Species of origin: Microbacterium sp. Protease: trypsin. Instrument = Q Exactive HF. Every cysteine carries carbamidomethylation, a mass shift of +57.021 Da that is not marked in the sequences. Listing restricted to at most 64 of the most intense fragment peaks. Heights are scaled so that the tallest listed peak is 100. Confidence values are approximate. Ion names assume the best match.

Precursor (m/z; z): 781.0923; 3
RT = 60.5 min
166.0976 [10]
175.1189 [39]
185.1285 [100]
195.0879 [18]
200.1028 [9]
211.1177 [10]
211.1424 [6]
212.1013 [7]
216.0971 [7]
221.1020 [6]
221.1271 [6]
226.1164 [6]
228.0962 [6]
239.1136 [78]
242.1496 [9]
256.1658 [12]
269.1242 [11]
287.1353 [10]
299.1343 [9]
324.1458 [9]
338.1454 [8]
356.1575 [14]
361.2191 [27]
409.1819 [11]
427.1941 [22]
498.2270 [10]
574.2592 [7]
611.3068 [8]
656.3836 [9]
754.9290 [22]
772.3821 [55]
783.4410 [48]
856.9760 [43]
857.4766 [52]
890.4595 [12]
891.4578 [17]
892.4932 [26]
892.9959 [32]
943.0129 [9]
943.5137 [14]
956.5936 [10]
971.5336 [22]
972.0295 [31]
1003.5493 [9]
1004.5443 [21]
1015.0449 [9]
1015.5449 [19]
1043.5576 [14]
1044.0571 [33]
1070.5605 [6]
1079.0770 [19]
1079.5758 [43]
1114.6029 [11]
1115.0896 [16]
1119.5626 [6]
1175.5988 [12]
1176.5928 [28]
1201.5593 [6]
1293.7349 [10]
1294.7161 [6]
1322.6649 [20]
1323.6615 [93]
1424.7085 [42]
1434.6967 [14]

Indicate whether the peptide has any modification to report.
No reportable modification.

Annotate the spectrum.
175.1189 y1 +R, 956.5936 y8, 754.9290 y13^2, 783.4410 y14^2 +G, 856.9760 y15^2 +F, 892.4932 y16^2 +A, 943.0129 y17^2 +T, 971.5336 y18^2 +G, 1015.0449 y19^2 +S, 1043.5576 y20^2 +G, 1079.0770 y21^2 +A, 1114.6029 y22^2 +A, 185.1285 b2 +IA, 256.1658 b3 +A, 1293.7349 y11-NH3, 1070.5605 y21-NH3^2, 200.1028 AAG internal, 216.0971 AGS internal, 287.1353 AAGS internal, 857.4766 y15^2+i, 892.9959 y16^2+i, 943.5137 y17^2+i, 972.0295 y18^2+i, 1015.5449 y19^2+i, 1044.0571 y20^2+i, 1079.5758 y21^2+i

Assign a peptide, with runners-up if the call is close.
IAAGSGTAFGPTPQEQTVLALRR
Certainty: 0.99

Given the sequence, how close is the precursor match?
Against the calculated m/z of 781.0923, the error is 0.0 ppm.